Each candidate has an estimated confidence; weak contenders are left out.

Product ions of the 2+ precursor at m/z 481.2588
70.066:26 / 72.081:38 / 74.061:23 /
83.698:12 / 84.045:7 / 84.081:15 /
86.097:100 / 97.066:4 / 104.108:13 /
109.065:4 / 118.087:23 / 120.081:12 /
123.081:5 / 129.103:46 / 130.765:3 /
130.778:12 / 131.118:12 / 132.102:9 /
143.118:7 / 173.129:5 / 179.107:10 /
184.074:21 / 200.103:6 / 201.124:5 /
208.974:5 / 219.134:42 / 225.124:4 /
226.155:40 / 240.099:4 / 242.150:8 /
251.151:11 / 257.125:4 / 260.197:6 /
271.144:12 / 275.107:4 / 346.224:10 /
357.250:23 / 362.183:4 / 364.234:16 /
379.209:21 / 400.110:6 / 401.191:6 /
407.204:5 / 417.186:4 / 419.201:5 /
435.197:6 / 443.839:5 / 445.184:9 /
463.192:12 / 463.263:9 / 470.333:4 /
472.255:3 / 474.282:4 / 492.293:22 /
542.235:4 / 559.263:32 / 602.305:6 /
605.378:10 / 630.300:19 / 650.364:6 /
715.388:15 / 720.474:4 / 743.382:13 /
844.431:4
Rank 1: [Gln->pyro-Glu]-QQYRALTV (confidence 0.99)
Molecular formula: C43H68N12O13; Calculated mass: 960.5029 Da; Matched intensity: 40%; Cleavages seen: 5 of 7; Order not fixed by the main ion series: Q1-Q2, Y3-R4
Assigned peaks: 86.097 (immonium L/I) | 219.134 (y2) | 72.081 (immonium V) | 559.263 (b4) | 74.061 (immonium T) | 118.087 (y1) | 630.300 (b5) | 715.388 (a6) | 743.382 (b6) | 84.045 (a1) | 602.305 (a5) | 201.124 (y2-H2O) | 844.431 (b7) | 542.235 (b4-NH3) | 240.099 (b2) | 472.255 (precursor-H2O^2)

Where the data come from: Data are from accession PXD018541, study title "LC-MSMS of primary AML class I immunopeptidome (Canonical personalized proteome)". Sample from Homo sapiens. Experimental condition: material: leukemic blasts; clinical group: acute myeloid leukemia; extract: MHC class I peptides. No digest: the peptides were measured without adding a protease. The instrument used was Q Exactive HF.